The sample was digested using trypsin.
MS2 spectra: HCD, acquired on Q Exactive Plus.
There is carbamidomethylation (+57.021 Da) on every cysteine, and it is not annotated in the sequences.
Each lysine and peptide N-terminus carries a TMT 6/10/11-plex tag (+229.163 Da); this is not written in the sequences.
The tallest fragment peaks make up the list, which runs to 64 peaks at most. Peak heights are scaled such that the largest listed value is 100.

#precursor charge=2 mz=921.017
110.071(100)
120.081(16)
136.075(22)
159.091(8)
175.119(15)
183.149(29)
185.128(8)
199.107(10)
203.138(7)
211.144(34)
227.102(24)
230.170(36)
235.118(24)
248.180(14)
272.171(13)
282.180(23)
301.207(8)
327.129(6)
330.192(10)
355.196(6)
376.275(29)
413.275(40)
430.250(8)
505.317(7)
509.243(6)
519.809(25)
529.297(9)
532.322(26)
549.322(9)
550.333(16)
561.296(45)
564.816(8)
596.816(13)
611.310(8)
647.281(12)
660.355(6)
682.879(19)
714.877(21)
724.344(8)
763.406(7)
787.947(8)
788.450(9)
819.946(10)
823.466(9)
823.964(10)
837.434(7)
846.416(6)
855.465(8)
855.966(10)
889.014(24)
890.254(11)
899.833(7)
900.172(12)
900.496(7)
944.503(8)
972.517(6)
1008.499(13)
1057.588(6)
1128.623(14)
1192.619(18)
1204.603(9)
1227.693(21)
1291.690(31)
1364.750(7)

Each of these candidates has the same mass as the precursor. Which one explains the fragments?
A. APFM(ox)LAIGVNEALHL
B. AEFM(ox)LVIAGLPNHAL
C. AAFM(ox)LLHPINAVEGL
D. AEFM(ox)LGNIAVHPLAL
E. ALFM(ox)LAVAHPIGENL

Answer: D (AEFM(ox)LGNIAVHPLAL).

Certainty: near certain, 99%
What each peak is: immonium H = 110.071, immonium F = 120.081, y2-H2O = 185.128, y2 = 203.138, whole tag = 230.170, internal PLA = 282.180, b1 = 301.207, y4 = 413.275, b2 = 430.250, a3 = 549.322, y5 = 550.333, b4-CH4SO = 660.355, b11²⁺ = 714.877, b12²⁺ = 763.406, b13²⁺ = 819.946, b5 = 837.434, b14²⁺ = 855.465, b14²⁺ iso1 = 855.966, prec-CH4SO²⁺ = 889.014, b7-CH4SO = 944.503, b7 = 1008.499, b8-CH4SO = 1057.588, b9-CH4SO = 1128.623, b9 = 1192.619, b10-CH4SO = 1227.693, b10 = 1291.690, b11-CH4SO = 1364.750